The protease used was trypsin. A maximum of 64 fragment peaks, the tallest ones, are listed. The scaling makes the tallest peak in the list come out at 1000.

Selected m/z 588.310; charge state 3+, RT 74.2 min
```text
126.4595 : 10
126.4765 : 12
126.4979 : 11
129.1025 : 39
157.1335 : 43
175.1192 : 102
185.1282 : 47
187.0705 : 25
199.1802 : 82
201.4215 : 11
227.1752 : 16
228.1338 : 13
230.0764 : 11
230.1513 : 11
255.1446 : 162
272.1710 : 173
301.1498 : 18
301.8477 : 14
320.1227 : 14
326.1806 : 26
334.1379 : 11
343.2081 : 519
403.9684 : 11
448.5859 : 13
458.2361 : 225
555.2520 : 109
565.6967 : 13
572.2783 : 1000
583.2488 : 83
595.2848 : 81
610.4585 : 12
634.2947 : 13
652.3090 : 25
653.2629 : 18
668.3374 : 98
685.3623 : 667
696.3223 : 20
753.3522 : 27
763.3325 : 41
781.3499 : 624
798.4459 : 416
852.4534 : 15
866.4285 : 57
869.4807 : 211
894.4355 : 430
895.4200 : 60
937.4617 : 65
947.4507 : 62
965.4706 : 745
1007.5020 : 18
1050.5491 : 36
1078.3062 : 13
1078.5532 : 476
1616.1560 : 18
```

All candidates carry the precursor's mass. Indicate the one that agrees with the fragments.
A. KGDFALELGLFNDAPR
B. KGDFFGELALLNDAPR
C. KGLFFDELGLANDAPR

Answer: B
Count the b and y ions that match: 6 for A, 15 for B and 6 for C.

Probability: 0.99
Labelled peaks: 572.2783 y5, 965.4706 b9, 685.3623 y6, 781.3499 b7, 343.2081 y3, 1078.5532 b10, 894.4355 b8, 798.4459 y7, 458.2361 y4, 869.4807 y8, 272.1710 y2, 255.1446 y2-17, 555.2520 y5-17, 175.1192 y1, 668.3374 y6-17, 199.1802 LL-28 internal, 595.2848 b5, 185.1282 LA internal, 157.1335 LA-28 internal, 763.3325 b7-18, 753.3522 a7, 326.1806 y3-17, 187.0705 GE internal, 652.3090 b6, 301.1498 b3, 227.1752 LL internal, 852.4534 y8-17, 320.1227 GDF internal, 634.2947 b6-18, 228.1338 LN internal, 230.0764 ND internal, 334.1379 FGE internal